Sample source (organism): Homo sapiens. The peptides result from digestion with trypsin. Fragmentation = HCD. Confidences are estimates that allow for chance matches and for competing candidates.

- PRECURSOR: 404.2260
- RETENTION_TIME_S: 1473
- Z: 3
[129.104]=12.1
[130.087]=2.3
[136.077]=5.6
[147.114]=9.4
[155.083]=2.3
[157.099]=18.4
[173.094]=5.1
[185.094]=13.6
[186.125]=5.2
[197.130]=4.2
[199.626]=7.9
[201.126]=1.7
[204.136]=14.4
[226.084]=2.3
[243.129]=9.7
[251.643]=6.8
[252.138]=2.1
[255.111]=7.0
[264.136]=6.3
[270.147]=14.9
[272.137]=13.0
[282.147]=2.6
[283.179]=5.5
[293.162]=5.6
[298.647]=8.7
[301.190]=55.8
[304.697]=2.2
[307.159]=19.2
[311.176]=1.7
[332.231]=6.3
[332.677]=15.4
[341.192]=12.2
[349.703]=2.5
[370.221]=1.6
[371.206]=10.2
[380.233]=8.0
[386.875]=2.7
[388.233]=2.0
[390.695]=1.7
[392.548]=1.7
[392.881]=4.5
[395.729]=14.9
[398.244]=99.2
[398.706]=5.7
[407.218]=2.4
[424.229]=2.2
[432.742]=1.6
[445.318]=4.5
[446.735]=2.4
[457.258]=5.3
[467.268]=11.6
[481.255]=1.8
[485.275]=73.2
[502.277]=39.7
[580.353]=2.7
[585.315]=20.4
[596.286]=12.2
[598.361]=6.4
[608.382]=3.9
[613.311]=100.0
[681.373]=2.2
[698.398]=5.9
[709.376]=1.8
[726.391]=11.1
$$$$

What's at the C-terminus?
K = lysine.

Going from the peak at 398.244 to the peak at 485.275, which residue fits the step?
Gap: 87.031 | Match: serine (S) | Residue mass: 87.032

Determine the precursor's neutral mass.
Using (m/z − 1.00728) × 3, the mass is 1209.656 Da.

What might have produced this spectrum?
* DRVNQLSPPGK	99%

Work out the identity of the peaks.
147.114 is y(1) +K, 204.136 is y(2) +G, 301.190 is y(3) +P, 398.244 is y(4) +P, 199.626 is y(4)^2, 485.275 is y(5) +S, 598.361 is y(6) +L, 272.137 is b(2) +DR, 371.206 is b(3) +V, 243.129 is b(4)^2 +N, 613.311 is b(5) +Q, 307.159 is b(5)^2, 726.391 is b(6) +L, 407.218 is b(7)^2 +S, 129.104 is y(1)-H2O, 130.087 is y(1)-NH3, 186.125 is y(2)-H2O, 283.179 is y(3)-H2O, 380.233 is y(4)-H2O, 467.268 is y(5)-H2O, 580.353 is y(6)-H2O, 255.111 is b(2)-NH3, 596.286 is b(5)-NH3, 298.647 is b(5)-NH3^2, 709.376 is b(6)-NH3, 398.706 is b(7)-NH3^2, 446.735 is b(8)-H2O^2, 585.315 is a(5), 698.398 is a(6), 155.083 is internal-PG, 157.099 is internal-SP-CO, 185.094 is internal-SP, 201.126 is internal-LS, 252.138 is internal-PPG, 264.136 is internal-SPP-H2O, 282.147 is internal-SPP, 370.221 is internal-RVN